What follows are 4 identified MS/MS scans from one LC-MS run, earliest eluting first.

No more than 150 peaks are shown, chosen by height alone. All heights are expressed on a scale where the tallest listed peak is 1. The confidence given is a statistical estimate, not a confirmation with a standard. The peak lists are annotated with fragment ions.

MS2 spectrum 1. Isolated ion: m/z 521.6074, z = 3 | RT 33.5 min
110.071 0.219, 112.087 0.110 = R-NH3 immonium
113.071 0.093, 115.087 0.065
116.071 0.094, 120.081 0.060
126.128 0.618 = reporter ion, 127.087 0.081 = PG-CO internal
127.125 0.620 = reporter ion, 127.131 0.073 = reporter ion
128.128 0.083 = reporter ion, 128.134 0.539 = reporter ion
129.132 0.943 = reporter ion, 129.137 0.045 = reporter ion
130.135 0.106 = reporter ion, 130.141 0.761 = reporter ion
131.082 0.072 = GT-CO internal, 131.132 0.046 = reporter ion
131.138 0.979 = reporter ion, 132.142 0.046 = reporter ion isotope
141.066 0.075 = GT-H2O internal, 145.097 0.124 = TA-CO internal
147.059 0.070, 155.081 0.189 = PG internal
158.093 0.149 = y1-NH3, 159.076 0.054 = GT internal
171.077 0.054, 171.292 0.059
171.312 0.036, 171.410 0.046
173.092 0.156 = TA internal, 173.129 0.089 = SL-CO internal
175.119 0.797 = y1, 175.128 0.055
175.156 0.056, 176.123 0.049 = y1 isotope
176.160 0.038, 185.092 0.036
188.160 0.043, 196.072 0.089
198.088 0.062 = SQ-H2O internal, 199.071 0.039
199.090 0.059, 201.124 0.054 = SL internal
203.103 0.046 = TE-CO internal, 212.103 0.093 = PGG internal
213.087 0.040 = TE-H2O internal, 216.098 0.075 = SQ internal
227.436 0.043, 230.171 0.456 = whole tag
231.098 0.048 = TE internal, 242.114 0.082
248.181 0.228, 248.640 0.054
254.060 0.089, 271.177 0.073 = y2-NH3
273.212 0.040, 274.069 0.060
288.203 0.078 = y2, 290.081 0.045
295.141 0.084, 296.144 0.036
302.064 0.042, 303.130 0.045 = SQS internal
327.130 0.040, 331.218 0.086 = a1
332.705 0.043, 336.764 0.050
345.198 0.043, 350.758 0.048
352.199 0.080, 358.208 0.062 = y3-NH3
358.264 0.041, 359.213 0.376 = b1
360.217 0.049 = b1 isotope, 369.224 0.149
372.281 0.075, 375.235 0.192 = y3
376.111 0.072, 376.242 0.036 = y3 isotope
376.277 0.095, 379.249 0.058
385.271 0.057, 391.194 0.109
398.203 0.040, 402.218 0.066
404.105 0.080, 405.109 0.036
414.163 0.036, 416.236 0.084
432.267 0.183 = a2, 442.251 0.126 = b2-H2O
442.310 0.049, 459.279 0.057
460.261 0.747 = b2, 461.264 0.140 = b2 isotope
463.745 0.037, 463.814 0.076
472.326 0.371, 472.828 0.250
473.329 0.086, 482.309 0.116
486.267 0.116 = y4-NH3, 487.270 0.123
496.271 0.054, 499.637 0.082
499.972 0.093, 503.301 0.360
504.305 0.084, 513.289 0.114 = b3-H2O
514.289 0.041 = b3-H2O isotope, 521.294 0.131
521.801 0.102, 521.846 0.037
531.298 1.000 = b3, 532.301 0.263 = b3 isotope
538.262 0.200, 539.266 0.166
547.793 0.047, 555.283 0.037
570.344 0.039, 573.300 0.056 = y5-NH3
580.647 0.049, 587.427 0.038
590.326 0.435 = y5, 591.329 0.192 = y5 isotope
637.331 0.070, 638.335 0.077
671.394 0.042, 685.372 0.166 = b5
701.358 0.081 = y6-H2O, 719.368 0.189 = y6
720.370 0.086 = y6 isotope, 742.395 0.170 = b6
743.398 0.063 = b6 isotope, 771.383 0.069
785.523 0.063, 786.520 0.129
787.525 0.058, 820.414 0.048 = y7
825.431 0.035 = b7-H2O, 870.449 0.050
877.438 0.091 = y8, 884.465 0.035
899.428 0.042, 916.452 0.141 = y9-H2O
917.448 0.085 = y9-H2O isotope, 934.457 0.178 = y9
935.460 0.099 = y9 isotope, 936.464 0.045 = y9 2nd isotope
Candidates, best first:
1) (tmt)-ETAPGGTESQSLR at M+1	0.99
Precursor neutral mass: 1561.800 Da (M+1 peak)

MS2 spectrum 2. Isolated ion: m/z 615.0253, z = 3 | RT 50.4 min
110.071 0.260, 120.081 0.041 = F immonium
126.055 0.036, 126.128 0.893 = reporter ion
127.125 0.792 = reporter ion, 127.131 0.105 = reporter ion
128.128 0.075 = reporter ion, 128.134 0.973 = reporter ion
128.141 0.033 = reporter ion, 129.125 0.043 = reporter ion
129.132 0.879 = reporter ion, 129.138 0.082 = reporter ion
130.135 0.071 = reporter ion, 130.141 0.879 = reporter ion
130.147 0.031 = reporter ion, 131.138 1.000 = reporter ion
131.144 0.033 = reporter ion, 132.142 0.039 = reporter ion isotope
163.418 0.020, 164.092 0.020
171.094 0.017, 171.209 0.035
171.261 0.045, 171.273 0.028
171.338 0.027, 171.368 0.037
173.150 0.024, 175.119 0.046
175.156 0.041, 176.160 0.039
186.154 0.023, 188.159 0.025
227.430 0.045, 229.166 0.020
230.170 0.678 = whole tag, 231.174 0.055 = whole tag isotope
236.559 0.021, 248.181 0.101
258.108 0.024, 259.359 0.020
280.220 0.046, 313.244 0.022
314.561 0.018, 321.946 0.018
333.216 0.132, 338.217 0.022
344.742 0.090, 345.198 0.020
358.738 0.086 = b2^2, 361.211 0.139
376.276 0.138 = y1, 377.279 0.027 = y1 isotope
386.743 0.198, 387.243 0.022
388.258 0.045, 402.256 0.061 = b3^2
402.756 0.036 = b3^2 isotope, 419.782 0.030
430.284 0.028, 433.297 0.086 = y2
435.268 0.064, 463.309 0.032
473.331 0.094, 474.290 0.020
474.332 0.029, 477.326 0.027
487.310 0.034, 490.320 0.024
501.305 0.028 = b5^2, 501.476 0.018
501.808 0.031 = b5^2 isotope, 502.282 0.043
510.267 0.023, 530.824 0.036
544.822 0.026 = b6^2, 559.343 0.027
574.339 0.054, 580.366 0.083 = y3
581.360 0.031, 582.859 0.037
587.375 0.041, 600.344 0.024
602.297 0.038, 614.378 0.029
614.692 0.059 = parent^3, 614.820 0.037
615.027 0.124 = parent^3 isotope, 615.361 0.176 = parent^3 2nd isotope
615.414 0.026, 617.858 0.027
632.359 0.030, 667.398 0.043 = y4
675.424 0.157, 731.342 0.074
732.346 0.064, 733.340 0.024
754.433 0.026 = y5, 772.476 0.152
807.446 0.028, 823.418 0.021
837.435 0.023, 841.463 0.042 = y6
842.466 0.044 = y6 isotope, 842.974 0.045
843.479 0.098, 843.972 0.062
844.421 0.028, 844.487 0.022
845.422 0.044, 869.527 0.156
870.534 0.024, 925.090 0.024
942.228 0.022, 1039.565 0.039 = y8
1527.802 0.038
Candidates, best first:
1) (tmt)-K(tmt)ESPTSSSFGK(tmt) at M+1	0.90
Precursor neutral mass: 1842.054 Da (M+1 peak)

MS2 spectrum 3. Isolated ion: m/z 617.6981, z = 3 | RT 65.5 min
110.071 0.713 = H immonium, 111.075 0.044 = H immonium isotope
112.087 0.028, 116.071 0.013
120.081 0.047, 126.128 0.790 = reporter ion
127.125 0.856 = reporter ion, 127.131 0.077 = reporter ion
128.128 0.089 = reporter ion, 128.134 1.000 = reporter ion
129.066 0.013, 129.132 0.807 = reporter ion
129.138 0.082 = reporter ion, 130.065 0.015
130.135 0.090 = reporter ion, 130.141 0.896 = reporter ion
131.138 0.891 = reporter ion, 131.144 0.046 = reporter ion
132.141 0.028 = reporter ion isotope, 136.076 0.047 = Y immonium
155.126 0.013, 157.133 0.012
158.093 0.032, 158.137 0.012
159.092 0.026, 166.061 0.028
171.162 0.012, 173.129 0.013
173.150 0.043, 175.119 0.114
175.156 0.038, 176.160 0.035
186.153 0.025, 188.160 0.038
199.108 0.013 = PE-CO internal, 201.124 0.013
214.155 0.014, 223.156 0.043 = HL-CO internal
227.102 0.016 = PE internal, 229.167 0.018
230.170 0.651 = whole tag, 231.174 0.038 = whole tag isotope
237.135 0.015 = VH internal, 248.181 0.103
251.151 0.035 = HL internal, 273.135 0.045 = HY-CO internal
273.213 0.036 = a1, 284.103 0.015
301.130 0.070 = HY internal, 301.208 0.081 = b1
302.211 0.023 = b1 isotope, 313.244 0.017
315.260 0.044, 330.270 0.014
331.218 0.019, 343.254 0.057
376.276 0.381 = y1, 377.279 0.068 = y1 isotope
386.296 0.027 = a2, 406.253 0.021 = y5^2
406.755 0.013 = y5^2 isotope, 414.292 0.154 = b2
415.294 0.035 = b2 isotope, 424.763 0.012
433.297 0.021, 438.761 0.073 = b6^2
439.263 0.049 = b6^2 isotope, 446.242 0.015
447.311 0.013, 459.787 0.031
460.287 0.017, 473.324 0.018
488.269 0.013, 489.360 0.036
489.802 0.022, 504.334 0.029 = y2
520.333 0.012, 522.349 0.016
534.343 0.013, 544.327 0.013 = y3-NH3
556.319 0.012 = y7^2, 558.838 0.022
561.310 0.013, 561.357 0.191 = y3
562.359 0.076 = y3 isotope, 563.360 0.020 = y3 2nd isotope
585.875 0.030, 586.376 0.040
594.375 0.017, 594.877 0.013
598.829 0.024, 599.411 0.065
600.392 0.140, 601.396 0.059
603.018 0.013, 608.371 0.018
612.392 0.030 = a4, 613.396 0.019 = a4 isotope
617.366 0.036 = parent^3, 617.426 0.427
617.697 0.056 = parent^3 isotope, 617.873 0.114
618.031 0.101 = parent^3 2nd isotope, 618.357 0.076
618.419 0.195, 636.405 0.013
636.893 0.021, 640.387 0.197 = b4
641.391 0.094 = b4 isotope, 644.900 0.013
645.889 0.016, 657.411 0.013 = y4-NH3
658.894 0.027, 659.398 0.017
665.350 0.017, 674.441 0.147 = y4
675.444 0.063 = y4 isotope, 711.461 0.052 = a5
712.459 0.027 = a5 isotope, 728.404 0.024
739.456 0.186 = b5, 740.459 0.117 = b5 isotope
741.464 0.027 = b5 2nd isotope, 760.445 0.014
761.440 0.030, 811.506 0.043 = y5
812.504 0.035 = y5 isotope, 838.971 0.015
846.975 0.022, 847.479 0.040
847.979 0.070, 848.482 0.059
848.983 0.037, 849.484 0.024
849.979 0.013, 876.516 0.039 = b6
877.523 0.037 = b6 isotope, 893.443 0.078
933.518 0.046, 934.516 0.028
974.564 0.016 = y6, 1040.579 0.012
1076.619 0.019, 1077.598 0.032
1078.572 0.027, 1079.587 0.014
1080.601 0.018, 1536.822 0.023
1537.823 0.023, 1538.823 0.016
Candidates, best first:
1) (tmt)-ALPEVHYHLGQK(tmt) at M+1	0.99
Precursor neutral mass: 1850.072 Da (M+1 peak)

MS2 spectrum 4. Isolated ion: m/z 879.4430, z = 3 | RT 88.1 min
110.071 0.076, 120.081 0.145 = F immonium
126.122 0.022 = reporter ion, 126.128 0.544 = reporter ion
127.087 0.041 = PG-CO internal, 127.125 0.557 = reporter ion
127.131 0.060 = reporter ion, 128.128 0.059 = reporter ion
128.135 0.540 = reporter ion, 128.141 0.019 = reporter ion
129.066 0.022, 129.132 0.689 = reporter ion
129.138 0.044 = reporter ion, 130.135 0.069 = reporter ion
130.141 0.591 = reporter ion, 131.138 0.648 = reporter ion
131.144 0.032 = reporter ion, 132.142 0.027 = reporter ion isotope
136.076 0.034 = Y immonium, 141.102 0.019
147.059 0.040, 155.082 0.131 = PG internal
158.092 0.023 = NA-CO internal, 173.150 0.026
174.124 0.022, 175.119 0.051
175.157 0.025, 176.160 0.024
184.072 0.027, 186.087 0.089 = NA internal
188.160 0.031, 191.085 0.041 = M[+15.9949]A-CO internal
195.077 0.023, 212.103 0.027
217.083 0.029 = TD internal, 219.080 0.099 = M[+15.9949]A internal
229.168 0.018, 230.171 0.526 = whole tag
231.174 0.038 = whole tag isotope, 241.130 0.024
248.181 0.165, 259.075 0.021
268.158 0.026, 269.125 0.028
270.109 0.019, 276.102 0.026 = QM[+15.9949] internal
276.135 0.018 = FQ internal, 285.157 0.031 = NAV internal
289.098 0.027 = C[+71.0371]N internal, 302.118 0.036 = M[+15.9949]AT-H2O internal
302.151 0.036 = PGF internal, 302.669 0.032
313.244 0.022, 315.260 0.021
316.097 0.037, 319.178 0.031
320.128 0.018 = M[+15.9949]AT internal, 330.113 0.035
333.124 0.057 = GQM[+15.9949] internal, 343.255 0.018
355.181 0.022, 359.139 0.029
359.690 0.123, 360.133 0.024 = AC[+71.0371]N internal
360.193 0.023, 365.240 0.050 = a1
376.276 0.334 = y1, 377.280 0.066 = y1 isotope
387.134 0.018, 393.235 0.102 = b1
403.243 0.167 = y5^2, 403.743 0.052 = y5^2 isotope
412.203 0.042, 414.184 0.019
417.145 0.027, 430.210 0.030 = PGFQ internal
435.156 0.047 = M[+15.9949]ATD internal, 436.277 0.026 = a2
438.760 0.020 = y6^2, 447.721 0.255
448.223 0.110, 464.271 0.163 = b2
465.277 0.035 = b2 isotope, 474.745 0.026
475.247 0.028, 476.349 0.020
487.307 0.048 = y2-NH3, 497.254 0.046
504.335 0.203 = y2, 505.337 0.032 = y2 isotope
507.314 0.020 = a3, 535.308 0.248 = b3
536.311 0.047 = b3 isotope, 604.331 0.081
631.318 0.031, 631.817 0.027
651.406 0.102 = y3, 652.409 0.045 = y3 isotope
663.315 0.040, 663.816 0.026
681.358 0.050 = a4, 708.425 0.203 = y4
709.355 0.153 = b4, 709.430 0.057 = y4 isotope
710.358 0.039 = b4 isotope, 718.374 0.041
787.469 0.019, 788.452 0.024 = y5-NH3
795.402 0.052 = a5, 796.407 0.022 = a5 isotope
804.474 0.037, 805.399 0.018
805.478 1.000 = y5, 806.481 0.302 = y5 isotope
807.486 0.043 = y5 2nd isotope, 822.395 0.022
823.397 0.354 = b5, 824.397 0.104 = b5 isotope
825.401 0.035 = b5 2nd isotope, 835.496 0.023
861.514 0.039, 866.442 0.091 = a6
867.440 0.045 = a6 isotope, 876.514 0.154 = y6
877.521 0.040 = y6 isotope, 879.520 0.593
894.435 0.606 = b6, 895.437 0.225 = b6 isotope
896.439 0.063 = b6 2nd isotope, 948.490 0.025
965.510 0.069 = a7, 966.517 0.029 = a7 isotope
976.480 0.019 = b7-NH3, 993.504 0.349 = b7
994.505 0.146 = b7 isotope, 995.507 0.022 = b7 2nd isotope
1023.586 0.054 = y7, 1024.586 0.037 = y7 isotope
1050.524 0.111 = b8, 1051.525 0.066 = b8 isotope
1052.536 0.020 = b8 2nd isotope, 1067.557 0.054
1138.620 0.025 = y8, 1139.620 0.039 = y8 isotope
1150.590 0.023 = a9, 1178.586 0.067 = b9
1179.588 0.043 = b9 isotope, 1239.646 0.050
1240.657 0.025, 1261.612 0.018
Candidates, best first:
1) [+229.1629]-YAAC[+71.0371]NAVGQM[+15.9949]ATDFAPGFQK[+229.1629] at M+1	0.90
Precursor neutral mass: 2635.307 Da (M+1 peak)

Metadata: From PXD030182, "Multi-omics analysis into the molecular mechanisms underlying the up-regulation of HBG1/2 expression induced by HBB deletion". The analysed material came from Homo sapiens. The study asks how homozygous knockout of HBB in the human erythroid progenitor cell line HUDEP2 leads to up-regulation of HBG1/2 (fetal globin). Wild-type and HBB-knockout cells (three biological replicates each) were compared by ATAC-seq, RNA-seq, TMT-labelled proteomics and TiO2-enriched phosphoproteomics. FASP trypsin digestion, 6-plex TMT labelling, HPLC peptide fractionation, TiO2 phosphopeptide enrichment; nano-LC (EASY-nLC 1000) C18 gradient with formic acid/acetonitrile, Orbitrap Exploris 480, DDA top-15 HCD. Experimental condition: strain: HUDEP2; material: cells; mixed conditions: wild type and HBB knockout. Digestion protease: trypsin. Fragmentation by HCD.